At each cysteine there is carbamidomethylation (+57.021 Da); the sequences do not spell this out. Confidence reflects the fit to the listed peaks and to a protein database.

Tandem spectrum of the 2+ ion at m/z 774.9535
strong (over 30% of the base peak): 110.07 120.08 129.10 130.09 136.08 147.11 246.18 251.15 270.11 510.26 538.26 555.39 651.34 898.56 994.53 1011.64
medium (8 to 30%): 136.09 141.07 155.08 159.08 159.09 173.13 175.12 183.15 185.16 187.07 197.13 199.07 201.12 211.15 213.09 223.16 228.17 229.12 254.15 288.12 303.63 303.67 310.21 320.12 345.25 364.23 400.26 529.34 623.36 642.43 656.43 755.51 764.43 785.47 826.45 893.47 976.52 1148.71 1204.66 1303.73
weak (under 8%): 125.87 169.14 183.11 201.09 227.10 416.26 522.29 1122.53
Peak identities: 147.11 y1 | 246.18 y2 | 345.25 y3 | 555.39 y5 | 656.43 y6 | 785.47 y7 | 898.56 y8 | 1011.64 y9 | 1148.71 y10 | 159.08 b2 | 288.12 b3 | 538.26 b5 | 651.34 b6 | 764.43 b7 | 893.47 b8 | 994.53 b9 | 1204.66 b11 | 1303.73 b12 | 129.10 y1-H2O | 130.09 y1-NH3 | 228.17 y2-H2O | 141.07 b2-H2O | 270.11 b3-H2O | 976.52 b9-H2O | 510.26 a5 | 183.15 int(PL-CO) | 211.15 int(PL) | 223.16 int(LH-CO) | 251.15 int(LH) | 310.21 int(PLV) | 364.23 int(LHL) | 110.07 imm(H)
Peptide: ASELHLLETPLVVK
Confidence: 0.99
Mods: none
Molecular formula: C71H121N17O21
Calculated mass: 1547.8923 Da
Mass error: +0.1 ppm
Matched intensity: 72%
Bonds covered: 11 of 13
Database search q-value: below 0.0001
From protein: Protein ELYS (AHCTF1, Q8WYP5)
Organism: Homo sapiens
Precursor neutral mass: 1547.892 Da

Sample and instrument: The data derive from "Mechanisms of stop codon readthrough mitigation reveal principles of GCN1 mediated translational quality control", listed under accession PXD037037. Organisms in this study: Caenorhabditis elegans and Homo sapiens. The proteins were cleaved with trypsin. Fragmentation: HCD; instrument: Q Exactive HF.